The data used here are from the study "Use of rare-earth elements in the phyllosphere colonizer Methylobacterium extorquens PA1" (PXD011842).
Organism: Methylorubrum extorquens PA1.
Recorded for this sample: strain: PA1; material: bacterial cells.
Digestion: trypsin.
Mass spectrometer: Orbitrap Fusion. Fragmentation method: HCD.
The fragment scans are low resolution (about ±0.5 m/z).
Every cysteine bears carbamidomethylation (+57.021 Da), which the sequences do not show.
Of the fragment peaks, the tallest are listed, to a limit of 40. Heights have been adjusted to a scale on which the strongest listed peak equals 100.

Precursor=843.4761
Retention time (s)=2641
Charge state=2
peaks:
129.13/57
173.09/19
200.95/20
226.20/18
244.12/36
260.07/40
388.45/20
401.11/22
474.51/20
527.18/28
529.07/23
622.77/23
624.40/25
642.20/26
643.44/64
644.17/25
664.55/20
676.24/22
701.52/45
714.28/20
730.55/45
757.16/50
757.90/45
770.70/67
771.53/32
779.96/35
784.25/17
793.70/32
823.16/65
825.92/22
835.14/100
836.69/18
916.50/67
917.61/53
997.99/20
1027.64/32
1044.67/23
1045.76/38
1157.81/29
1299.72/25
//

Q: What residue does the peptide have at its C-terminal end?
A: Residue: lysine (K).

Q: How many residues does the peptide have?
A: 16 residues.

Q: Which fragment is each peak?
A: y2 at 260.07 | y3 at 388.45 | y7 at 730.55 | y9 at 916.50 | y10 at 1044.67 | y11 at 1157.81 | y12(2+) at 643.44 | y14(2+) at 757.90 | b2 at 173.09 | b4 at 401.11 | b6 at 642.20 | b14(2+) at 714.28 | y1-H2O at 129.13 | y15-H2O(2+) at 784.25 | b6-H2O at 624.40 | b7 or b15(2+) at 770.70

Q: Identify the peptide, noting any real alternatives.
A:
1) TAIDKLQGEIGGDKLK [99%]

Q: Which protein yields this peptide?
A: Peptidase S41 (BK022_26465, A0A1S1NZK6), residues 219 to 234.